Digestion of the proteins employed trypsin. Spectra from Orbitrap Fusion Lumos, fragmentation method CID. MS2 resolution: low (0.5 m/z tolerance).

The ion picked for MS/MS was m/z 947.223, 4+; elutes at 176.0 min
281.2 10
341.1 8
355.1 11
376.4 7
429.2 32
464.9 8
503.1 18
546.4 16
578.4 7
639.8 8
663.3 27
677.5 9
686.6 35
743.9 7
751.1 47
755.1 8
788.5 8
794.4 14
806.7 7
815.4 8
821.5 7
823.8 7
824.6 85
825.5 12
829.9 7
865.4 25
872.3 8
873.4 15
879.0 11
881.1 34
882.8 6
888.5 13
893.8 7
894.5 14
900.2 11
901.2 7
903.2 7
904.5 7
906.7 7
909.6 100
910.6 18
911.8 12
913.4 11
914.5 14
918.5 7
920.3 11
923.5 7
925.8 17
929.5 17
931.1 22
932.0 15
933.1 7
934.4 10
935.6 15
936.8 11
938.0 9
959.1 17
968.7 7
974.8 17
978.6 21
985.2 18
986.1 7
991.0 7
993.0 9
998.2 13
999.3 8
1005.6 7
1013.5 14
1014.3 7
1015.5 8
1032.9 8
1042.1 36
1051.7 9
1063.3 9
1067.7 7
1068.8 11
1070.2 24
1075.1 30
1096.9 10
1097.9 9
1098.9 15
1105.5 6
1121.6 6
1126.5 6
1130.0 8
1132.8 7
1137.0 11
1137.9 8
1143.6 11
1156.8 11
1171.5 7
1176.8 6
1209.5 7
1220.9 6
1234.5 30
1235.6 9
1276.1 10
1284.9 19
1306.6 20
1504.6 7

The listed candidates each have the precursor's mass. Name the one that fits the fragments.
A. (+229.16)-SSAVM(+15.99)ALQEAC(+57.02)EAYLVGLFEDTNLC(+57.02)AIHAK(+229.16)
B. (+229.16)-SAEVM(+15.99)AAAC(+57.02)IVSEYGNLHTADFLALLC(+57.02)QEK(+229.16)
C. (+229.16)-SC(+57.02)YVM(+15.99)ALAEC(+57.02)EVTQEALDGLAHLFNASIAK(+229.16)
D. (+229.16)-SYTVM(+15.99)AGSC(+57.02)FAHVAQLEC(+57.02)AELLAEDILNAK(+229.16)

A
The matched b and y ions number 19 for A, 8 for B, 8 for C and 7 for D.

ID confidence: 90%
Peak annotations: 464.9 -> y6++; 578.4 -> y8++; 686.6 -> y10++; 751.1 -> y11++; 824.6 -> y12++; 881.1 -> y13++; 909.6 -> y14++; 959.1 -> y15++; 639.8 -> y15+++; 1096.9 -> y17++; 1132.8 -> y18++; 935.6 -> b15++; 985.2 -> b16++; 1013.5 -> b17++; 1070.2 -> b18++; 1143.6 -> b19++; 429.2 -> y2-H2O; 1504.6 -> b12-H2O; 546.4 -> a4